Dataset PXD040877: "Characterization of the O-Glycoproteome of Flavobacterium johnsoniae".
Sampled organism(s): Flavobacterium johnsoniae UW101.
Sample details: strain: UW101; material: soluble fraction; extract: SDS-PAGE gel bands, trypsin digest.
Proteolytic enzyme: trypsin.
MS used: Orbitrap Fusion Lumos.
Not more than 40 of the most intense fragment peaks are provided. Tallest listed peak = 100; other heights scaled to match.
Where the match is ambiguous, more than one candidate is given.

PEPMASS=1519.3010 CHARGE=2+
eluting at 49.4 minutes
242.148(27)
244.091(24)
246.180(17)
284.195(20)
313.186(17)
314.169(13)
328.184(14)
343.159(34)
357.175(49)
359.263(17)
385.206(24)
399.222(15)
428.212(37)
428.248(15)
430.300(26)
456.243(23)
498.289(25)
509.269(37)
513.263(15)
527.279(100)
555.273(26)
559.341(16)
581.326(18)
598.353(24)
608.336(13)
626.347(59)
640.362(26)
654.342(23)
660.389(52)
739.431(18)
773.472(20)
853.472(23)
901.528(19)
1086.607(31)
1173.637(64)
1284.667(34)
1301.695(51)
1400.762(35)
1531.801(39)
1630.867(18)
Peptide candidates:
#1 VALQDVINPLTNEVMVQSGQQITEAIVK [99%]
Error: -9.6 ppm
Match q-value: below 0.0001
Source protein: DNA-directed RNA polymerase subunit beta' (rpoC, A5FIJ4)
Location: 858-885
Organism: Flavobacterium johnsoniae
Observed mass: 3036.587 Da
Order not fixed by the main ion series: V1-L3, Q4-D5, P9-E13, G19-Q20, V27-K28
Labelled peaks: 246.180 y(2), 359.263 y(3), 430.300 y(4), 559.341 y(5), 660.389 y(6), 773.472 y(7), 901.528 y(8), 1086.607 y(10), 1173.637 y(11), 1301.695 y(12), 1400.762 y(13), 1531.801 y(14), 1630.867 y(15), 284.195 b(3), 527.279 b(5), 626.347 b(6), 739.431 b(7), 853.472 b(8), 1284.667 y(12)-NH3, 509.269 b(5)-H2O, 608.336 b(6)-H2O, 598.353 a(6), 242.148 int LQ, 244.091 int QD, 313.186 int ALQ, 314.169 int EAI, 328.184 int DVI, 343.159 int QDV, 357.175 int LQD, 428.212 int ALQD, 456.243 int LQDV, 555.273 int PLTNE, 654.342 int PLTNEV